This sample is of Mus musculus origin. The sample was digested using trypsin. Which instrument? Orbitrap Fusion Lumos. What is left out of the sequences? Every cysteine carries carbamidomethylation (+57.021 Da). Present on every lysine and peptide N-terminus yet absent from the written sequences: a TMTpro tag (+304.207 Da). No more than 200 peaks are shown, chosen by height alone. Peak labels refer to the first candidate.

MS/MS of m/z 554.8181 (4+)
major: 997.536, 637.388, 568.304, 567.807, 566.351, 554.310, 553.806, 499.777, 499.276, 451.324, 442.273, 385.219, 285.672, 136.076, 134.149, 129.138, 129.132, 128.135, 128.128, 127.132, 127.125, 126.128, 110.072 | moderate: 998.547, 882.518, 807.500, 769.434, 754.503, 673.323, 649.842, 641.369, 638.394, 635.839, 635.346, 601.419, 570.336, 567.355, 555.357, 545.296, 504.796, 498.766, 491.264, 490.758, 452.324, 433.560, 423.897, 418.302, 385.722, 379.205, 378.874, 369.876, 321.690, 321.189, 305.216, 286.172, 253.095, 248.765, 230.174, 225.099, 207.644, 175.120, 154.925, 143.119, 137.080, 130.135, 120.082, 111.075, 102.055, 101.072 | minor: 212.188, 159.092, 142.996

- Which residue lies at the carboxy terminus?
  Lysine, K.

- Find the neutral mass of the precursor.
  (m/z − 1.00728) × 4 = 2215.243 Da.

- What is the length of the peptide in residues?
  The peptide is 14 residues long.

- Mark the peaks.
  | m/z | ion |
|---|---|
| 451.324 | y1 |
| 442.273 | b1 |
| 570.336 | b2 |
| 285.672 | b2(2+) |
| 641.369 | b3 |
| 321.189 | b3(2+) |
| 769.434 | b4 |
| 385.219 | b4(2+) |
| 882.518 | b5 |
| 997.536 | b6 |
| 499.276 | b6(2+) |
| 567.807 | b7(2+) |
| 378.874 | b7(3+) |
| 490.758 | b6-NH3(2+) |
| 225.099 | internal DH-CO |
| 253.095 | internal DH |
| 101.072 | imm. Q |
| 110.072 | imm. H |
| 136.076 | imm. Y |
| 305.216 | whole tag |
| 126.128 | tag reporter |
| 127.125 | tag reporter |
| 127.132 | tag reporter |
| 128.128 | tag reporter |
| 128.135 | tag reporter |
| 129.132 | tag reporter |
| 129.138 | tag reporter |
| 130.135 | tag reporter |
| 134.149 | tag reporter |
| 111.075 | imm. H+i |
| 137.080 | imm. Y+i |
| 286.172 | b2(2+)+i |
| 321.690 | b3(2+)+i |
| 379.205 | b7(3+)+i |
| 385.722 | b4(2+)+i |
| 452.324 | y1+i |
| 491.264 | b6-NH3(2+)+i |
| 499.777 | b6(2+)+i |
| 568.304 | b7(2+)+i |
| 998.547 | b6+i |

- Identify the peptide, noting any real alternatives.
  #1 HQAQIDHYLGLANK	very high, 99%

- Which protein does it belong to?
  Reticulon-4 (Rtn4, Q99P72), residues 1128 to 1141.

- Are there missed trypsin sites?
  No site was missed.

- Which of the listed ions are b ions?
  b1, b2, b3, b4, b5, b6 and b7.

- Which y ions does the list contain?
  y1.